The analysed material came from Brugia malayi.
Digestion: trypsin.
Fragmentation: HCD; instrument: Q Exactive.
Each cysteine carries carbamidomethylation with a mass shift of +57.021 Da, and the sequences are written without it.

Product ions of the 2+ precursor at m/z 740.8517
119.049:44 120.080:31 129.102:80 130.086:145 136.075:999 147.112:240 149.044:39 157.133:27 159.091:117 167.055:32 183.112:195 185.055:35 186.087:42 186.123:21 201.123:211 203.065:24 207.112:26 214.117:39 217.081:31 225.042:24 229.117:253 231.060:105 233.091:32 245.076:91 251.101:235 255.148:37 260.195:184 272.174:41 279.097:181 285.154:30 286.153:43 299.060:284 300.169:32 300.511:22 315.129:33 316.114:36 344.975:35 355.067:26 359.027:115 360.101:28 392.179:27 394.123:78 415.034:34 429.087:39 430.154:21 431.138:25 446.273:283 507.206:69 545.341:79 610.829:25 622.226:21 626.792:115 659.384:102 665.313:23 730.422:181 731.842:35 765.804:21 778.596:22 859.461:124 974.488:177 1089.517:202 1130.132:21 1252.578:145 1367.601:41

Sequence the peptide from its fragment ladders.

The precursor at m/z 740.8517, charge 2+, has a neutral mass of 1479.689 Da.

The y-ion series, read from the C-terminus, with a start of 19.018 (water plus a proton):
y1 147.112: +128.094 = K
y2 260.195: +113.083 = L/I
y3 446.273: +186.078 = W
y4 545.341: +99.068 = V
y5 659.384: +114.043 = N
y6 730.422: +71.038 = A
y7 859.461: +129.039 = E
y8 974.488: +115.027 = D
y9 1089.517: +115.029 = D
y10 1252.578: +163.061 = Y
y11 1367.601: +115.023 = D
From the end of the y ladder to the whole peptide (MH+): 113.10 = L/I

In the b series, reading runs from the N-terminus and begins at a proton (1.007):
b2 229.117: +228.110 = possibly D + L/I, or E + V, or M + P (order not shown)
b3 392.179: +163.062 = Y
b4 507.206: +115.027 = D
b5 622.226: +115.020 = D

Matched peptide: LDYDDEANVWLK. Calculated mass: 1479.688 Da. The steps do not tell L from I, so the letters chosen there are not shown by the ladders.

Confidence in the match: almost certain
Peak annotations: 129.102: y1-H2O; 130.086: y1-NH3; 136.075: imm. Y; 147.112: y1; 159.091: imm. W; 186.087: int(AN); 186.123: int(NV-CO); 201.123: a2; 203.065: int(DD-CO); 214.117: int(NV); 217.081: int(DE-CO); 229.117: b2; 231.060: int(DD); 245.076: int(DE); 251.101: int(DY-CO); 260.195: y2; 272.174: int(WL-CO); 279.097: int(DY); 285.154: int(ANV); 286.153: int(VW); 300.169: int(WL); 315.129: int(EAN); 316.114: int(DEA); 360.101: int(DDE); 392.179: b3; 394.123: int(DYD); 430.154: int(DEAN); 431.138: int(DDEA); 446.273: y3; 507.206: b4; 545.341: y4; 622.226: b5; 626.792: y10++; 659.384: y5; 730.422: y6; 731.842: precursor-H2O++; 859.461: y7; 974.488: y8; 1089.517: y9; 1252.578: y10; 1367.601: y11